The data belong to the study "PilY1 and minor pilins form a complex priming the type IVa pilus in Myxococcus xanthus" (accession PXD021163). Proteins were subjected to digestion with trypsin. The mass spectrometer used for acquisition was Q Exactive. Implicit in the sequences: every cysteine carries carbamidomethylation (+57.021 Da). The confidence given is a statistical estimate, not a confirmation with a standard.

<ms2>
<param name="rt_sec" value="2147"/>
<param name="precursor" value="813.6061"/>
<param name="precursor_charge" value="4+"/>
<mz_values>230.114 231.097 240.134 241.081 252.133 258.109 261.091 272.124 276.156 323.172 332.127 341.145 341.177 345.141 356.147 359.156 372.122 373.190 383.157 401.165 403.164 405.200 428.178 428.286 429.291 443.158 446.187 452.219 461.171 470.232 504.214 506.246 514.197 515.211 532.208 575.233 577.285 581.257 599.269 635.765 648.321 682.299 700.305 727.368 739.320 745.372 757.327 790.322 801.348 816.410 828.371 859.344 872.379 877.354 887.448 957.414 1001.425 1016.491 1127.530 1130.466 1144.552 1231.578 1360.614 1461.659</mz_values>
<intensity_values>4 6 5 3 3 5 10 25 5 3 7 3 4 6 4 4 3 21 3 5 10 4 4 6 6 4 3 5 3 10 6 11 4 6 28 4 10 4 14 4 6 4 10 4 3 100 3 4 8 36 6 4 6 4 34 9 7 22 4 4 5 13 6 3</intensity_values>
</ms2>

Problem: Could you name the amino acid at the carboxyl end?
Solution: Lysine, i.e. K.

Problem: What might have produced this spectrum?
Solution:
#1 AAEMEPATAEETGAESSGATESQEAAPAATEEK (prob. 99%)

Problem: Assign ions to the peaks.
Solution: 230.114 is int(TGA); 231.097 is int(ET); 240.134 is int(AAP); 258.109 is int(QE); 261.091 is int(EM); 272.124 is b3; 276.156 is y2; 332.127 is int(AEM); 345.141 is int(ESQ); 359.156 is int(ETGA); 373.190 is y7²⁺; 403.164 is b4; 405.200 is y3; 446.187 is int(TESQ); 461.171 is int(AEME); 504.214 is a5; 506.246 is y4; 514.197 is b5-H2O; 532.208 is b5; 577.285 is y5; 599.269 is int(PATAEE); 648.321 is y6; 700.305 is b7; 727.368 is y7-H2O; 745.372 is y7; 801.348 is b8; 816.410 is y8; 872.379 is b9; 887.448 is y9; 1001.425 is b10; 1016.491 is y10; 1127.530 is y11-NH3; 1130.466 is b11; 1144.552 is y11; 1231.578 is y12; 1360.614 is y13; 1461.659 is y14

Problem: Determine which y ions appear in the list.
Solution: y2, y3, y4, y5, y6, y7, y8, y9, y10, y11, y12, y13 and y14.